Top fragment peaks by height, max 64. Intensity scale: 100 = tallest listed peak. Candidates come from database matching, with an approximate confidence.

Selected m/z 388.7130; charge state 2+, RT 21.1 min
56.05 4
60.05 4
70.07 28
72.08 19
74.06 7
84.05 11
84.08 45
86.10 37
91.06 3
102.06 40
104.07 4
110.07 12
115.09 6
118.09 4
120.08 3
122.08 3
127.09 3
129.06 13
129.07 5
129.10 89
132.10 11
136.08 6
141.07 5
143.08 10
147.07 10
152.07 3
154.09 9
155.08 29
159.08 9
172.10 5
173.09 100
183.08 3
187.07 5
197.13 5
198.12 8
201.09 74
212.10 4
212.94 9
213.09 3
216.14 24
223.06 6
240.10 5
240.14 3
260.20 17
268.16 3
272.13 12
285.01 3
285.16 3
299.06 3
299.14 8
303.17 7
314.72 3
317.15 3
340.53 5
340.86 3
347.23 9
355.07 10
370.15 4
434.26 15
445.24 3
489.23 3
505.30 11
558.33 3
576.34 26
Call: AEAASSKL [very strong]
Modifications: none; Calculated mass: 775.4076 Da; Precursor mass error: +5.0 ppm
Labelled peaks: a2+ = 173.09; b2+ = 201.09; immonium K-NH3 = 84.08; immonium E = 102.06; immonium L/I = 86.10; y6+ = 576.34; y2+ = 260.20; y4+ = 434.26; b3+ = 272.13; immonium E-H2O = 84.05; y1+ = 132.10; y5+ = 505.30; y3+ = 347.23; int SSK = 303.17; immonium S = 60.05; b2-H2O+ = 183.08; int AASS = 317.15; y6-H2O+ = 558.33; int SSK-H2O = 285.16

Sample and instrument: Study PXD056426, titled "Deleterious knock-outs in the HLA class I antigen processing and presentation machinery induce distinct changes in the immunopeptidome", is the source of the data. Sample species: Homo sapiens. Recorded for this sample: strain: HAP1; material: cultured cells; extract: HLA class I immunopeptides (W6/32 immunoprecipitation). Prep note: protease digestion skipped. These are HCD spectra acquired on Q Exactive HF.